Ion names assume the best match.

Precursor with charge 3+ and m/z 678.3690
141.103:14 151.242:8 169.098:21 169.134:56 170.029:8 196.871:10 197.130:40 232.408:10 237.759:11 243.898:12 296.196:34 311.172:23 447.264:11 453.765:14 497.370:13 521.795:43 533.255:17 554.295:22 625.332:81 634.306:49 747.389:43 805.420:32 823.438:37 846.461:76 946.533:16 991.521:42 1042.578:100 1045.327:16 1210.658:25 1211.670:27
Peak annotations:
- 533.255: y4
- 634.306: y5 +T
- 747.389: y6 +L
- 846.461: y7 +V
- 1042.578: y9 +PV
- 521.795: y9^2
- 1210.658: y11 +PA
- 554.295: b6
- 625.332: b7 +A
- 823.438: b9 +PT
- 991.521: b11 +PA
- 805.420: b9-H2O
- 141.103: PA-CO internal
- 169.098: PA internal
- 169.134: PV-CO internal
- 197.130: PV internal
- 296.196: PVV internal
- 311.172: PAAA internal
- 1211.670: y11 M+1
Top hit: ADKPAAAPTPAPVVLTEEQK [highly likely]
Formula: C90H149N23O30
Monoisotopic mass: 2032.0841 Da
Precursor error: +0.5 ppm
Bonds covered: 8 of 19
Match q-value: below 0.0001
Source protein: RING-CH-type domain-containing protein (MDCFG202_LOCUS389565, A0A9N8WV03)
Taxon: Gibberella zeae
Precursor neutral mass: 2032.085 Da
Order taken from the database: A1-A6, P8-T9, P10-A11, P12-V13, E17-K20

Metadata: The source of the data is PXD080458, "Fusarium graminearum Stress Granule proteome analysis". The biological source of the sample is Fusarium graminearum. Protease for the digest: trypsin. Instrument: Q Exactive.